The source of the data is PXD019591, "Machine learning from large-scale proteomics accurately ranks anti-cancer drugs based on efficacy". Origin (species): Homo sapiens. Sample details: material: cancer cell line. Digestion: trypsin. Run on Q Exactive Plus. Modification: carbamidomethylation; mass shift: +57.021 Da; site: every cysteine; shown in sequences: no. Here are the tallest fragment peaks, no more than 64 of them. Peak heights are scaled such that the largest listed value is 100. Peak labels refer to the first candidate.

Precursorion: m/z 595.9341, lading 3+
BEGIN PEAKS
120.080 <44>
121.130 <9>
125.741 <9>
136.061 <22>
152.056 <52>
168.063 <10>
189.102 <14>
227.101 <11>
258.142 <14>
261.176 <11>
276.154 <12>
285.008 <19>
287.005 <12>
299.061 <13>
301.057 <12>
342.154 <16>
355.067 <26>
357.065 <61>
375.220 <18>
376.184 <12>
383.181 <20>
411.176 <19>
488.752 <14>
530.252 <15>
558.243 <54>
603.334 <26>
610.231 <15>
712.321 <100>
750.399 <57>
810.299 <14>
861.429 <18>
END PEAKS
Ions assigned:
276.15  y2
375.22  y3
603.33  y5
750.40  y6
488.75  y8(2+)
810.30  b7
258.14  y2-H2O
861.43  y7-H2O
411.18  b4-H3PO4
558.24  b5-H3PO4
712.32  b7-H3PO4
227.10  int. PE
342.15  int. FGH
376.18  int. FLD
120.08  F immonium
Suggested sequence: S[Phospho]FGHFPGPEFLDVEK
Estimated confidence: 99%
Mass error: -0.4 ppm
Bond coverage: 5 of 14
Neutral mass: 1784.780 Da